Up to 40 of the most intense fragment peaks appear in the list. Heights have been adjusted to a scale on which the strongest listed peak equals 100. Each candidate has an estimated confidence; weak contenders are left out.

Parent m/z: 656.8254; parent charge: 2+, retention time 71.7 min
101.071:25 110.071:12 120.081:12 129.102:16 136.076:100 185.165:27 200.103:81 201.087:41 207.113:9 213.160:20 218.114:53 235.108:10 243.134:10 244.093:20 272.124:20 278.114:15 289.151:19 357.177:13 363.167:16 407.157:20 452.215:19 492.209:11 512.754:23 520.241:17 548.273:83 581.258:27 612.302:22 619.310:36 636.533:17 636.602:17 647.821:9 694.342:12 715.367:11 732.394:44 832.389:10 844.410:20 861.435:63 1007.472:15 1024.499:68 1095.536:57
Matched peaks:
mz,ion
218.114,y2
289.151,y3
452.215,y4
581.258,y5
694.342,y6
213.160,b2
619.310,b5
732.394,b6
861.435,b7
1024.499,b8
1095.536,b9
200.103,y2-H2O
201.087,y2-NH3
272.124,y3-NH3
715.367,b6-NH3
844.410,b7-NH3
1007.472,b8-NH3
185.165,a2
647.821,prec-H2O++
207.113,int. YA-CO
235.108,int. YA
243.134,int. EI
244.093,int. NE
278.114,int. YN
357.177,int. NEI
363.167,int. YAQ
407.157,int. YNE
492.209,int. EYAQ
520.241,int. LYNE
101.071,immonium Q
136.076,immonium Y
Suggested sequence: VLYNEIEYAQA 0.99
Mods: none
Molecular formula: C60H89N13O20
Calculated monoisotopic mass: 1311.6347 Da
Error: +1.2 ppm
Matched intensity: 81%
Cleavages seen: 6 of 10
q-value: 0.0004
Source protein: Msx2-interacting protein (SPEN, Q96T58)
Protein's organism: Homo sapiens

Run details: The sample comes from Homo sapiens. Experimental condition: run type: fraction series; strain: SK-N-MC expressing HLA-A*02:01; material: cells; health: Ewing sarcoma; treatment: interferon gamma; dose: 100 IU/mL; time: 24 h; extract: HLA class I peptides (bb7.2 immunoprecipitation); fraction: 8. The peptides were not produced by a protease digestion step. Setup: Orbitrap Fusion, HCD.